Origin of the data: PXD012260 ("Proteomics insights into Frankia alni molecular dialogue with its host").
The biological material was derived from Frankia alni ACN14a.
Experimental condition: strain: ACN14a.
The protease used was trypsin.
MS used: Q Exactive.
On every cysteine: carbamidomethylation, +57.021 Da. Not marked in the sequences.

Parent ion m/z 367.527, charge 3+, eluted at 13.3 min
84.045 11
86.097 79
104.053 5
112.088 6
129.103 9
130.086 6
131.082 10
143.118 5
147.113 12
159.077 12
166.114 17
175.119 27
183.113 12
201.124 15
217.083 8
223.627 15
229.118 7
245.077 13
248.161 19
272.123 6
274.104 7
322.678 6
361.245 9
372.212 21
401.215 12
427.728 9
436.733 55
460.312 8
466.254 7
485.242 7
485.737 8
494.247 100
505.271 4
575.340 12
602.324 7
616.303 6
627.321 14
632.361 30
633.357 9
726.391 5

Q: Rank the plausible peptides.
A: LDEVSRPER
Confidence: 0.99

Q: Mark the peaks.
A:
* 84.05 = imm(E-H2O)
* 86.10 = imm(L/I)
* 112.09 = imm(R-NH3)
* 175.12 = y_1
* 201.12 = a_2
* 217.08 = DE-CO internal
* 229.12 = b_2
* 245.08 = DE internal
* 322.68 = y_5++
* 372.21 = y_6++
* 401.22 = y_3
* 427.73 = y_7-H2O++
* 436.73 = y_7++
* 485.24 = y_8-H2O++
* 485.74 = y_8-NH3++
* 494.25 = y_8++
* 627.32 = y_5-NH3
* 726.39 = y_6-NH3
Probable co-eluting peptide: TGDVITK/2 at m/z 367.21, with y_1 147.11, b_2 159.08, y_2 248.16, b_3 274.10, y_3 361.25, y_4 460.31, y_5 575.34, y_6 632.36